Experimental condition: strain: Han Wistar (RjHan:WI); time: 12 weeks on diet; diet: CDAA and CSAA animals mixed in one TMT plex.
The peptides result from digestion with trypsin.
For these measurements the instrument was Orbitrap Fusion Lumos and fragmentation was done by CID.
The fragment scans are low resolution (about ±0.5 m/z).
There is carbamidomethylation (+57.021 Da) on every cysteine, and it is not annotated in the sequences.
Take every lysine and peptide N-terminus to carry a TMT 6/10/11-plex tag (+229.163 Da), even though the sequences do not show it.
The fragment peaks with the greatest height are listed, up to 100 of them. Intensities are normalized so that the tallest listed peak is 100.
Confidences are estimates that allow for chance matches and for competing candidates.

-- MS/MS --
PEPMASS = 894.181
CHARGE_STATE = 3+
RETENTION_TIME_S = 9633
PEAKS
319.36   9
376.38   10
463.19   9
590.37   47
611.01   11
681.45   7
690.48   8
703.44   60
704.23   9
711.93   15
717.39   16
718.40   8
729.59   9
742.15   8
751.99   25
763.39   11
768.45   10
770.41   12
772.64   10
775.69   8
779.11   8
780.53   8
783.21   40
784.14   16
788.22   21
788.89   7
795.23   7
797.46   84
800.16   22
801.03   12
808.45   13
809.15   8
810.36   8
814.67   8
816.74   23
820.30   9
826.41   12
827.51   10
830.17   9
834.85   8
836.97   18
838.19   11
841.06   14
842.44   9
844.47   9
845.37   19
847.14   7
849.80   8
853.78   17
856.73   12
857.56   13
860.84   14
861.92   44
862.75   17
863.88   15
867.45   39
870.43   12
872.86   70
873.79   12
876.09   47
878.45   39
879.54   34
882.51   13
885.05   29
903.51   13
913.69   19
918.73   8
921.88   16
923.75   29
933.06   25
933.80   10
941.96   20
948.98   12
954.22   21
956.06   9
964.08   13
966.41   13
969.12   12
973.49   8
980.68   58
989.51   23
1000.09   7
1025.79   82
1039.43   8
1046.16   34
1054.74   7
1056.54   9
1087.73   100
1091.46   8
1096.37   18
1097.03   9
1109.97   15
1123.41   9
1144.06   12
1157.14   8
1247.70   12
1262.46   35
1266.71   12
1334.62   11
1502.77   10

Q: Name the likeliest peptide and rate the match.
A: {"LKLQGSCTSCPSSIITLK": "99%"}

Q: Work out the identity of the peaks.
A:
y1 376.38
y3 590.37
y4 703.44
b9^2+ 717.39
b10^2+ 797.46
y5 816.74
y14^2+ 870.43
y6 903.51
b13^2+ 933.06
b5-H2O or b14-H2O^2+ 980.68
b14^2+ 989.51
b15^2+ 1046.16
y8 1087.73
y9 1247.70
y10 1334.62

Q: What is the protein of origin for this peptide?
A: NFU1 iron-sulfur cluster scaffold homolog, mitochondrial (Nfu1, D3ZA85), residues 203 to 220; the same sequence is also encoded elsewhere (other genes: 1).

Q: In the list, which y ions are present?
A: y1, y3, y4, y5, y6, y8, y9, y10 and y14.

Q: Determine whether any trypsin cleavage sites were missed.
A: 1 left uncut: after K2.